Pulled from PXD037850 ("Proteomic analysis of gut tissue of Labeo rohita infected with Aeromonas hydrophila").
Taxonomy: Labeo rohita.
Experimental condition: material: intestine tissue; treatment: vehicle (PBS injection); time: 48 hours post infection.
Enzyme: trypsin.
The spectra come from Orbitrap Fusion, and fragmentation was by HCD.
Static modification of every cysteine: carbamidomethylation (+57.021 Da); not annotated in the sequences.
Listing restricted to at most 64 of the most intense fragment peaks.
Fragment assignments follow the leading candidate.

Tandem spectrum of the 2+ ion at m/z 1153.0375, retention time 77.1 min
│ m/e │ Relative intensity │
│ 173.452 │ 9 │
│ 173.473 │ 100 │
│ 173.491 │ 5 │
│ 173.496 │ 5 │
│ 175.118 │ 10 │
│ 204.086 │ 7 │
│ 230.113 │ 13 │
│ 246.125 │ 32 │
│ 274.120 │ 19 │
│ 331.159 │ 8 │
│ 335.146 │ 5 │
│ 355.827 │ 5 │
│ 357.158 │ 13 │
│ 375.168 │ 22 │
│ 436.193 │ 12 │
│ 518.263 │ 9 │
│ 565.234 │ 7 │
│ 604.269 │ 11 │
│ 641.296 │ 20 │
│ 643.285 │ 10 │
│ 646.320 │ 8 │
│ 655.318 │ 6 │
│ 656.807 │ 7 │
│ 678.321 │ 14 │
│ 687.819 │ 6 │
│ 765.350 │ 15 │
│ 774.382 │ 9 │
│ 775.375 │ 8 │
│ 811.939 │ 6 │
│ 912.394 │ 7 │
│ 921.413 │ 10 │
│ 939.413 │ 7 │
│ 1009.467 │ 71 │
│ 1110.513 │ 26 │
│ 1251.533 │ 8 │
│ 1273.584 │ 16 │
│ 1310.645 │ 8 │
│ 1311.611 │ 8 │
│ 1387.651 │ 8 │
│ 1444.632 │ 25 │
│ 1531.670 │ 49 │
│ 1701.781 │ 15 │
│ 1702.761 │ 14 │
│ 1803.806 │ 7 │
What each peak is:
- y8, 1009.467
- y13, 1531.670
- a2, 246.125
- y9, 1110.513
- y12, 1444.632
- b3, 375.168
- b2, 274.120
- y10, 1273.584
- y6, 765.350
- y15, 1701.781
- y5, 678.321
- b3-H2O, 357.158
- int TQ, 230.113
- y3, 436.193
- b5, 604.269
- y1, 175.118
- b6-H2O, 643.285
- b7, 774.382
- int TQT, 331.159
- y4, 565.234
- y2, 335.146
Top candidate: CLTQTGISGNYTPFSLETCR
Confidence in the match: very high
Modified residues: only the fixed ones
Calculated mass: 2304.0515 Da
Explained intensity: 59%
Bond coverage: 14 of 19
Taxon: Labeo rohita